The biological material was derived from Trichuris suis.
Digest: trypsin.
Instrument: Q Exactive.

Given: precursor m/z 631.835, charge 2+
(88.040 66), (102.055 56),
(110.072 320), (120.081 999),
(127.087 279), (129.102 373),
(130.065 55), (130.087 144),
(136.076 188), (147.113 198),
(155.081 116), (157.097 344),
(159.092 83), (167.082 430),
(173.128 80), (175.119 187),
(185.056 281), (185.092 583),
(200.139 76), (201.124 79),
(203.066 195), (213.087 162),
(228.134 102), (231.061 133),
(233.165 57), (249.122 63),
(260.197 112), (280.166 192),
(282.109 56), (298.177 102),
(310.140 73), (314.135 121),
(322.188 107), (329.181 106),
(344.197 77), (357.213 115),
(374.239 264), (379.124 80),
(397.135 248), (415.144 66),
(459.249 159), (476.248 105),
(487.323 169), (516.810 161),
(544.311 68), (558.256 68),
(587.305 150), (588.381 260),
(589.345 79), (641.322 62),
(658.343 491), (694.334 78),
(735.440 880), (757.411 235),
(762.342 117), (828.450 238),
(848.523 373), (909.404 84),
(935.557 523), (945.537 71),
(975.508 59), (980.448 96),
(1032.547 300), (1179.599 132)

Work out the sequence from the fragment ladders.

The precursor has m/z 631.835 and charge 2+, which gives a neutral mass of 1261.655 Da.

In the y series, reading runs from the C-terminus and begins at water plus a proton (19.018):
y1 147.113: +128.095 = K
y2 260.197: +113.084 = L/I
y3 374.239: +114.042 = N
y4 487.323: +113.084 = L/I
y6 735.440: +248.117 = a gap, perhaps F + T
y7 848.523: +113.083 = L/I
y8 935.557: +87.034 = S
Step from the final y ion to the whole peptide (MH+): 327.11 = residues not identified by this step

b ladder, starting at 1.007 for a proton, read from the N-terminus:
b2 231.061: +230.054 = maybe D + D
b4 415.144: +184.083 = a gap, perhaps P + S

Across the two ladders, b 231.061 to the complement of y 935.557: 97.05 = P

Putting the steps together: <230.054>PSL<248.117>LNLK. This is not a full sequence. L = Leu or Ile.

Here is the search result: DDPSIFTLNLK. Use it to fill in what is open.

Gap 230.054 -> DD (230.054)
Gap 248.117 -> FT (248.116)
Whole peptide: calculated 1261.655 Da, measured 1261.655.

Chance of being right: 0.99
Peaks accounted for:
120.081	F immonium
735.440	y6
935.557	y8
129.102	y1-H2O
848.523	y7
374.239	y3
397.135	b4-H2O
147.113	y1
203.066	a2
280.166	internal-PSI-H2O
487.323	y4
516.810	y9++
130.087	y1-NH3
231.061	b2
357.213	y3-NH3
260.197	y2
329.181	internal-TLN
476.248	internal-FTLN
298.177	internal-PSI
415.144	b4
88.040	a1